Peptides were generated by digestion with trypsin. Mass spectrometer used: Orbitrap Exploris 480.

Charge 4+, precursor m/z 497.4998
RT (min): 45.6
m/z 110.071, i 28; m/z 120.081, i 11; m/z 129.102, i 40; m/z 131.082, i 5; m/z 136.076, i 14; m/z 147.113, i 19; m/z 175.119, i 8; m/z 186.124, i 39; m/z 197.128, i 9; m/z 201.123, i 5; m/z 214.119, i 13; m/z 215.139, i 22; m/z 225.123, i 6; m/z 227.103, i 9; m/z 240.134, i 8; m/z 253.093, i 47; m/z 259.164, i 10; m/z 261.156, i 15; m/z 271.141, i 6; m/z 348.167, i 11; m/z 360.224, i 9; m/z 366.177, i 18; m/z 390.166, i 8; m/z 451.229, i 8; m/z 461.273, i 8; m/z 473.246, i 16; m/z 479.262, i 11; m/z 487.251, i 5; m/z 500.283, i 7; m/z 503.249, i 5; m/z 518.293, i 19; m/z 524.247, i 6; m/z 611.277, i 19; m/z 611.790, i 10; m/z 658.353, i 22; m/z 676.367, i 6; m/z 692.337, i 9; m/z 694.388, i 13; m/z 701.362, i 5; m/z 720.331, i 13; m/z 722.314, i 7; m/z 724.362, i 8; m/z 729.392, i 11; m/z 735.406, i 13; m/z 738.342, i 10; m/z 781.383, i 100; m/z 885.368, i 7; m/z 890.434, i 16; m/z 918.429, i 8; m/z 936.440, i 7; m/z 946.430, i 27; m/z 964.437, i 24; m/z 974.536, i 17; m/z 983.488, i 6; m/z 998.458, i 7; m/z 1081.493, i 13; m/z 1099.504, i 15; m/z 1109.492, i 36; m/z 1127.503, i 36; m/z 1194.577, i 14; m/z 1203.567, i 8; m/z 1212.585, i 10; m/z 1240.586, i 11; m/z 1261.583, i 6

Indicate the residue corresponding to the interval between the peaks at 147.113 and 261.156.
With a residue mass of 114.043, asparagine (N) matches the gap of 114.043.

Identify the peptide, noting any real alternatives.
EIDKDHPEYLAGTGTVNK
Conf.: confident, 99%

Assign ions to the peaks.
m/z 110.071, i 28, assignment imm H; m/z 120.081, i 11, assignment unassigned; m/z 129.102, i 40, assignment y1-H2O; m/z 131.082, i 5, assignment y2++; m/z 136.076, i 14, assignment imm Y; m/z 147.113, i 19, assignment y1; m/z 175.119, i 8, assignment unassigned; m/z 186.124, i 39, assignment unassigned; m/z 197.128, i 9, assignment unassigned; m/z 201.123, i 5, assignment unassigned; m/z 214.119, i 13, assignment unassigned; m/z 215.139, i 22, assignment a2; m/z 225.123, i 6, assignment b2-H2O; m/z 227.103, i 9, assignment unassigned; m/z 240.134, i 8, assignment unassigned; m/z 253.093, i 47, assignment unassigned; m/z 259.164, i 10, assignment unassigned; m/z 261.156, i 15, assignment y2; m/z 271.141, i 6, assignment unassigned; m/z 348.167, i 11, assignment unassigned; m/z 360.224, i 9, assignment y3; m/z 366.177, i 18, assignment unassigned; m/z 390.166, i 8, assignment int PEY; m/z 451.229, i 8, assignment unassigned; m/z 461.273, i 8, assignment y4; m/z 473.246, i 16, assignment unassigned; m/z 479.262, i 11, assignment unassigned; m/z 487.251, i 5, assignment unassigned; m/z 500.283, i 7, assignment y5-H2O; m/z 503.249, i 5, assignment int PEYL; m/z 518.293, i 19, assignment y5; m/z 524.247, i 6, assignment unassigned; m/z 611.277, i 19, assignment unassigned; m/z 611.790, i 10, assignment b10-H2O++; m/z 658.353, i 22, assignment y7-H2O; m/z 676.367, i 6, assignment y7; m/z 692.337, i 9, assignment unassigned; m/z 694.388, i 13, assignment unassigned; m/z 701.362, i 5, assignment unassigned; m/z 720.331, i 13, assignment b6-H2O; m/z 722.314, i 7, assignment unassigned; m/z 724.362, i 8, assignment unassigned; m/z 729.392, i 11, assignment y8-H2O; m/z 735.406, i 13, assignment unassigned; m/z 738.342, i 10, assignment b6; m/z 781.383, i 100, assignment unassigned; m/z 885.368, i 7, assignment unassigned; m/z 890.434, i 16, assignment unassigned; m/z 918.429, i 8, assignment unassigned; m/z 936.440, i 7, assignment a8; m/z 946.430, i 27, assignment b8-H2O; m/z 964.437, i 24, assignment b8; m/z 974.536, i 17, assignment unassigned; m/z 983.488, i 6, assignment unassigned; m/z 998.458, i 7, assignment unassigned; m/z 1081.493, i 13, assignment unassigned; m/z 1099.504, i 15, assignment a9; m/z 1109.492, i 36, assignment b9-H2O; m/z 1127.503, i 36, assignment b9; m/z 1194.577, i 14, assignment unassigned; m/z 1203.567, i 8, assignment unassigned; m/z 1212.585, i 10, assignment a10; m/z 1240.586, i 11, assignment b10; m/z 1261.583, i 6, assignment unassigned

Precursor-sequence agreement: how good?
The deviation from the calculated m/z of 497.4996 is +0.3 ppm.

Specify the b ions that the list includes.
b6, b8, b9 and b10.

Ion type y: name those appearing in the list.
y1, y2, y3, y4, y5 and y7.